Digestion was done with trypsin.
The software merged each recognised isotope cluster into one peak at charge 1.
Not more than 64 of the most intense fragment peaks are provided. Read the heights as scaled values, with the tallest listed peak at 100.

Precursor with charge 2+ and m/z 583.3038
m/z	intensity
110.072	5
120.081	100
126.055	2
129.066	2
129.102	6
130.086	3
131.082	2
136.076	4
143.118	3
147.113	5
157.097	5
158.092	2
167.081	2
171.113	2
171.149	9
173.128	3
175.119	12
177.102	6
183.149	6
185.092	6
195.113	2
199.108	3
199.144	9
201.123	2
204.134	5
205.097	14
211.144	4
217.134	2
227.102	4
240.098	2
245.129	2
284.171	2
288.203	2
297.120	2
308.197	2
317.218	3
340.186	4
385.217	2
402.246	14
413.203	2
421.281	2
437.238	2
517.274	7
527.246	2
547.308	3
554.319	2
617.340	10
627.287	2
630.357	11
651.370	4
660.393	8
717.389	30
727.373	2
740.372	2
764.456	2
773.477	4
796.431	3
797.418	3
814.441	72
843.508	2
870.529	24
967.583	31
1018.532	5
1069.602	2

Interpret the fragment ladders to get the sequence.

The 2+ precursor at m/z 583.3038 corresponds to a neutral mass of 1164.593 Da.

y ladder (C-terminus first), start = water + proton (19.018):
y1 175.119: +156.101 = R
y2 288.203: +113.084 = L/I
y3 402.246: +114.043 = N
y4 517.274: +115.028 = D
y5 630.357: +113.083 = L/I
y6 717.389: +87.032 = S
y7 814.441: +97.052 = P
y9 1018.532: +204.091 = possibly F + G
Step from the last y ion to MH+: 147.07 = F

That gives F[gap 204.091]PSLDNLR; these steps do not settle the rest. Any L could be I.

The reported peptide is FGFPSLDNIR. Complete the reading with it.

204.091 = GF (calculated 204.090)
Its calculated mass is 1164.593 Da, and the precursor gives 1164.593.

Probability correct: 0.99
Fragment assignments: {"imm. F": 120.081, "y7+": 814.441, "y6+": 717.389, "b2+": 205.097, "y3+": 402.246, "y1+": 175.119, "y5+": 630.357, "y4+": 517.274, "internal PS": 185.092, "a2+": 177.102, "internal PS-CO": 157.097, "y9+": 1018.532, "y7-NH3+": 797.418, "y7-H2O+": 796.431, "internal SL-CO": 173.128, "internal PSLD": 413.203, "internal PS-H2O": 167.081, "internal FP-CO": 217.134, "y2+": 288.203, "internal PSLDN": 527.246, "internal SL": 201.123, "y3-NH3+": 385.217, "internal FP": 245.129, "y1-NH3+": 158.092}